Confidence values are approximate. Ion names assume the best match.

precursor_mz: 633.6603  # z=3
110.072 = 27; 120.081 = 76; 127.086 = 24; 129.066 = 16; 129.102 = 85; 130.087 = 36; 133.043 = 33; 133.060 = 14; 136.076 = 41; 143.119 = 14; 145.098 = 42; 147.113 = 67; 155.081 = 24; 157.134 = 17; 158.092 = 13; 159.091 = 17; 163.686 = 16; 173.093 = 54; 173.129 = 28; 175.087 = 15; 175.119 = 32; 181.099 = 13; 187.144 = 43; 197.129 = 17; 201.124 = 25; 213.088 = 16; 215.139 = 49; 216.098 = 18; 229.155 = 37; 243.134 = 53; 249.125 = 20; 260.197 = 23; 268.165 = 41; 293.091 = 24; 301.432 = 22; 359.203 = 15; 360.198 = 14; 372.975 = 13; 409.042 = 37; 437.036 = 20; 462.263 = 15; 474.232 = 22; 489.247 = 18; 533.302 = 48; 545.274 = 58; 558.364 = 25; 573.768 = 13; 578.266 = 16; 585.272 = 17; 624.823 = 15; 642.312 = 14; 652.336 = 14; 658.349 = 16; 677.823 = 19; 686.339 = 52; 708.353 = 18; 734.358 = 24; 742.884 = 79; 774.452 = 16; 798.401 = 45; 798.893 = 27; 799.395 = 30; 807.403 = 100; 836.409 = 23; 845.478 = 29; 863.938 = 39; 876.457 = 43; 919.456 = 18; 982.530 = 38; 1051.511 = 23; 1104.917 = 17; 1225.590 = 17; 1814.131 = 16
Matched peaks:
147.113 → y1 +K
260.197 → y2 +L
558.364 → y5 +INA
845.478 → y8 +ATD
982.530 → y9 +H
686.339 → y12++ +C(cam)QT
742.884 → y13++ +L
807.403 → y14++ +E
863.938 → y15++ +I
173.093 → b2 +AT
129.102 → y1-H2O
130.087 → y1-NH3
677.823 → y12-NH3++
734.358 → y13-NH3++
798.401 → y14-H2O++
798.893 → y14-NH3++
155.081 → b2-H2O
268.165 → b3-H2O
145.098 → a2
110.072 → imm H
133.043 → imm C(cam)
799.395 → y14-NH3++ isotope
Sequence: ATIELC(cam)QTHATDINALK (confidence 99%)
PTMs: carbamidomethylation on C6 | Chemical formula: C80H135N23O28S | Share of listed intensity explained: 43% | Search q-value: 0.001 | Protein match: Exportin-2 (cse1l, Q7SZC2) | Residues: 190-206 | Precursor neutral mass: 1897.959 Da

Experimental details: The sample was sourced from Danio rerio. Sample conditions: material: gastrointestinal tract. The proteins were cleaved with trypsin. Instrument: Q Exactive HF, HCD.